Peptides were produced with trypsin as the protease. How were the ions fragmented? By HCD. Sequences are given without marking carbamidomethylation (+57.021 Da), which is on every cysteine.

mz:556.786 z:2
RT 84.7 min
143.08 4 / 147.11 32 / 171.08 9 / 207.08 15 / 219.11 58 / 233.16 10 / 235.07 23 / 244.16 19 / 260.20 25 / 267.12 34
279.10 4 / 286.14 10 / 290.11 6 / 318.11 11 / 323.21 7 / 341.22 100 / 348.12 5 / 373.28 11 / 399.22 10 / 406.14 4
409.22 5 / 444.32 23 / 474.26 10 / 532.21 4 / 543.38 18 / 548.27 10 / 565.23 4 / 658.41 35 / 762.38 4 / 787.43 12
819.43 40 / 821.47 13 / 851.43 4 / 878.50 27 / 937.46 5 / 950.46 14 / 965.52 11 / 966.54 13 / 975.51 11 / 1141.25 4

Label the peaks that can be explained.
147.11 [y1 +K]; 260.20 [y2 +I]; 373.28 [y3 +L]; 444.32 [y4 +A]; 543.38 [y5 +V]; 658.41 [y6 +D]; 821.47 [y7 +Y]; 878.50 [y8 +G]; 965.52 [y9 +S]; 235.07 [b2 +M(ox)S]; 474.26 [y9-H2O 2+]; 171.08 [b2-CH4SO]; 207.08 [a2]; 548.27 [precursor-NH3 2+]; 286.14 [internal DVA]; 399.22 [internal DVAL]

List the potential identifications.
M(ox)SGYDVALIK
Posterior probability: 99%
Lower-ranked matches: none in contention